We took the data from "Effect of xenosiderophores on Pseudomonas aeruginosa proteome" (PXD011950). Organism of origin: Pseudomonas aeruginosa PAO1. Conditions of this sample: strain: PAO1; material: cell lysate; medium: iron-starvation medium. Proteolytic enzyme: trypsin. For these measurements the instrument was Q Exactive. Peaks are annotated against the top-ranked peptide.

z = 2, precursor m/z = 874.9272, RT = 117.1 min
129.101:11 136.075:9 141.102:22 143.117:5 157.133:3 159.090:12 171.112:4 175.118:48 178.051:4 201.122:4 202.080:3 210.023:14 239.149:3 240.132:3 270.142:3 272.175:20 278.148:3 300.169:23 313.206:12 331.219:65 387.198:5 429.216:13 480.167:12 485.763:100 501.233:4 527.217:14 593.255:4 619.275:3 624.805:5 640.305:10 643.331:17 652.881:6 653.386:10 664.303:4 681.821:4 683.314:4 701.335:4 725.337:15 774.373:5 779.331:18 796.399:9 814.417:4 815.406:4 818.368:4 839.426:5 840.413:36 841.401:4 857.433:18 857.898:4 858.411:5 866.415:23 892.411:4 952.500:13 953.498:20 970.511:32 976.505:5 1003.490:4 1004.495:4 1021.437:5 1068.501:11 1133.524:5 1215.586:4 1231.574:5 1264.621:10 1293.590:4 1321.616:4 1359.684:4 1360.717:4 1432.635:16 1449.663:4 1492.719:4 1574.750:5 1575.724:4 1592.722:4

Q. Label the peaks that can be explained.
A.
* 136.075 = immonium Y
* 159.090 = immonium W
* 175.118 = y1
* 202.080 = internal SN
* 272.175 = a2
* 300.169 = b2
* 313.206 = y2-H2O
* 331.219 = y2
* 387.198 = b3
* 429.216 = y6++
* 480.167 = internal SNYD
* 485.763 = y7++
* 501.233 = b4
* 527.217 = internal PWQD
* 624.805 = y9++
* 664.303 = b5
* 681.821 = y10++
* 725.337 = y11++
* 779.331 = b6
* 818.368 = y12++
* 839.426 = y6-H2O
* 840.413 = y6-NH3
* 857.433 = y6
* 866.415 = parent-NH3++
* 892.411 = b7
* 952.500 = y7-H2O
* 953.498 = y7-NH3
* 970.511 = y7
* 1068.501 = y8-NH3
* 1231.574 = y9-NH3
* 1432.635 = y11-NH3
* 1449.663 = y11
* 1574.750 = b12

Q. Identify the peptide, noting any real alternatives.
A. LWSNYDLPWQDRR (0.99)

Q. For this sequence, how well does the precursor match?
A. The error is -1.8 ppm relative to the theoretical m/z of 874.9288.